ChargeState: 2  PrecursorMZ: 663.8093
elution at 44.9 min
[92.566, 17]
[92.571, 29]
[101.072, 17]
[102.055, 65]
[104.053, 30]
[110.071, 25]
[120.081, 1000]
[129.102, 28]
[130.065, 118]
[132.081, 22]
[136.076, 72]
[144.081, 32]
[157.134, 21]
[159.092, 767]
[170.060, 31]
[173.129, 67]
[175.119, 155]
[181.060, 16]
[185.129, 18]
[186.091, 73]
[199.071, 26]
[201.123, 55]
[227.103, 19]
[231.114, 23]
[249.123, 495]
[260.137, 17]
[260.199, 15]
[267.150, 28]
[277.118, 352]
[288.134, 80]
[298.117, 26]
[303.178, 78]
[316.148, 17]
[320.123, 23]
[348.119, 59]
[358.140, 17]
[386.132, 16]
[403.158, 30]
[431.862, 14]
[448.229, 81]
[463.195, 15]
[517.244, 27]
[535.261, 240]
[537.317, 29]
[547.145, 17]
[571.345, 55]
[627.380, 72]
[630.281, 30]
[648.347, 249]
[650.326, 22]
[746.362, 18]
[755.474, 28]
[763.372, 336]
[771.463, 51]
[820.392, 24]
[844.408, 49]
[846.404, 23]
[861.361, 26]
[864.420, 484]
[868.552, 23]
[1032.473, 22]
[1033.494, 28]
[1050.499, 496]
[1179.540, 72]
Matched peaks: 102.055 [immonium E], 120.081 [immonium F], 159.092 [immonium W], 173.129 [int(LS-CO)], 175.119 [y1], 201.123 [int(LS)], 249.123 [a2], 260.137 [int(WT-CO)], 277.118 [b2], 288.134 [int(WT)], 316.148 [int(DLS)], 403.158 [int(WTD)], 448.229 [y3], 463.195 [b3], 535.261 [y4], 648.347 [y5], 763.372 [y6], 846.404 [y7-H2O], 864.420 [y7], 1050.499 [y8], 1179.540 [y9]
Proposed peptides: {"FEWTDLSSWR": 0.99}
Chemical formula: C62H83N15O18
Precursor mass error: -0.0 ppm
Explained intensity: 78%
Bonds covered: 8 of 9
Organism: Homo sapiens
Precursor neutral mass: 1325.604 Da
Order not fixed by the main ion series: S8-W9

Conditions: This one is from Homo sapiens. Sample conditions: run type: fraction series; strain: Hep3B; material: cells; health: hepatocellular carcinoma; method: Q Exactive, data-dependent LC-MS/MS; fraction: fraction 13. Dissociation method: HCD.